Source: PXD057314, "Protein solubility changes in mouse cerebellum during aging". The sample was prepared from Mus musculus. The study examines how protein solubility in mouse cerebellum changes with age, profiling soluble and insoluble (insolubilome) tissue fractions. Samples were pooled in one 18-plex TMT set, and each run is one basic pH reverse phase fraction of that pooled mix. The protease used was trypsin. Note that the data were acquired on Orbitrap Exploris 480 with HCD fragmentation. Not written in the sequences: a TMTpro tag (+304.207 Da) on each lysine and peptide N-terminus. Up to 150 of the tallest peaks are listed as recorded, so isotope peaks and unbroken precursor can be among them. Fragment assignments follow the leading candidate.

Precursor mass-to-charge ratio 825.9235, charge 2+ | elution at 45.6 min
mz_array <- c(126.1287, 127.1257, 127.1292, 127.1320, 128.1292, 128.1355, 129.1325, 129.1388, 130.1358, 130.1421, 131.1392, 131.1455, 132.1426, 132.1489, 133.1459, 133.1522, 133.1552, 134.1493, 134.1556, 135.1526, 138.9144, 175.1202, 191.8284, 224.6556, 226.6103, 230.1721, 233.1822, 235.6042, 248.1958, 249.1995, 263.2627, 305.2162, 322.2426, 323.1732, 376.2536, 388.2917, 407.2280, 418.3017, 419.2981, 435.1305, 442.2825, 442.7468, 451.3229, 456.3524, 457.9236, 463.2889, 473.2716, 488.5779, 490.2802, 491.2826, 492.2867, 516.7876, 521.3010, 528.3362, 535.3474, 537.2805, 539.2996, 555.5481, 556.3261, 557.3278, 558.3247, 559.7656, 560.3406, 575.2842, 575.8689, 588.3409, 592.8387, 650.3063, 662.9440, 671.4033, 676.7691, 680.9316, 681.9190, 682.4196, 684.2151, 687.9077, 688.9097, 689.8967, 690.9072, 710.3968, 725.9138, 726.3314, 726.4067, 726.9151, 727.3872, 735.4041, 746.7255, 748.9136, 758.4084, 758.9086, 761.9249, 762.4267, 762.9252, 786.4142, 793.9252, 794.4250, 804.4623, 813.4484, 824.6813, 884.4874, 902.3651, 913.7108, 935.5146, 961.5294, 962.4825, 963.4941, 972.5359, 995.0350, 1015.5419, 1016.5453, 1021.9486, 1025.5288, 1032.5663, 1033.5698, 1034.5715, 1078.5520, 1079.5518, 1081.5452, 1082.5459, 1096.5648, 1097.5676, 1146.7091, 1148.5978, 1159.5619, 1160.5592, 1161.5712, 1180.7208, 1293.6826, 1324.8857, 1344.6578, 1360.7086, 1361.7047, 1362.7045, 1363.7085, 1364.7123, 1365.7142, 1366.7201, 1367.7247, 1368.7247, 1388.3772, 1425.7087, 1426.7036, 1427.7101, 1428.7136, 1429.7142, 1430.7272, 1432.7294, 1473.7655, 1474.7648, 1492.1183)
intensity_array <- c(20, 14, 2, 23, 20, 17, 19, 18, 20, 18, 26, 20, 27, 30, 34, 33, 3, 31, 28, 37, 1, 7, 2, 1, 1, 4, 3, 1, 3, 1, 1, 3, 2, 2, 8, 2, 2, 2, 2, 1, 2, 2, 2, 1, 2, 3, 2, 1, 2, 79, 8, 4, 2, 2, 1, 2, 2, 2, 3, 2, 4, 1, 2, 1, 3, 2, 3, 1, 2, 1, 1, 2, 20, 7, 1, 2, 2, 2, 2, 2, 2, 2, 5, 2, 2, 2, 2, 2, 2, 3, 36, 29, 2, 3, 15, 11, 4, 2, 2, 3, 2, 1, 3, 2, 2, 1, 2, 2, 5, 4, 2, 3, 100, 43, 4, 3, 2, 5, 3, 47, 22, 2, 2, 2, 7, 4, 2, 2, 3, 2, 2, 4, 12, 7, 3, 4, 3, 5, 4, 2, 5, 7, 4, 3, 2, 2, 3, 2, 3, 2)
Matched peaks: 175.1202 -> y1 | 1160.5592 -> y10 | 376.2536 -> b1 | 491.2826 -> b2 | 588.3409 -> b3 | 813.4484 -> b5 | 884.4874 -> b6 | 442.2825 -> y4-CH4SO | 556.3261 -> y5-CH4SO | 1096.5648 -> y10-CH4SO | 473.2716 -> b2-H2O | 463.2889 -> a2 | 560.3406 -> a3 | 793.9252 -> parent-CH4SO++ | 323.1732 -> int(PPQ) | 305.2162 -> tag ion | 126.1287 -> reporter ion | 127.1257 -> reporter ion | 127.1292 -> reporter ion | 127.1320 -> reporter ion | 128.1292 -> reporter ion | 128.1355 -> reporter ion | 129.1325 -> reporter ion | 129.1388 -> reporter ion | 130.1358 -> reporter ion | 130.1421 -> reporter ion | 131.1392 -> reporter ion | 131.1455 -> reporter ion | 132.1426 -> reporter ion | 132.1489 -> reporter ion | 133.1459 -> reporter ion | 133.1522 -> reporter ion | 133.1552 -> reporter ion | 134.1493 -> reporter ion | 134.1556 -> reporter ion | 135.1526 -> reporter ion | 492.2867 -> b2 isotope | 557.3278 -> y5-CH4SO isotope | 794.4250 -> parent-CH4SO++ isotope | 1097.5676 -> y10-CH4SO isotope | 1161.5712 -> y10 isotope
Match: ADPPQAM(ox)NALM(ox)R
Estimated probability: 98%
PTMs: oxidation on M7 and oxidation on M11
Chemical formula: C62[13C]7H116N18[15N]2O22S2
Calculated mass: 1649.8190 Da
Error: +8.1 ppm
Matched intensity: 58%
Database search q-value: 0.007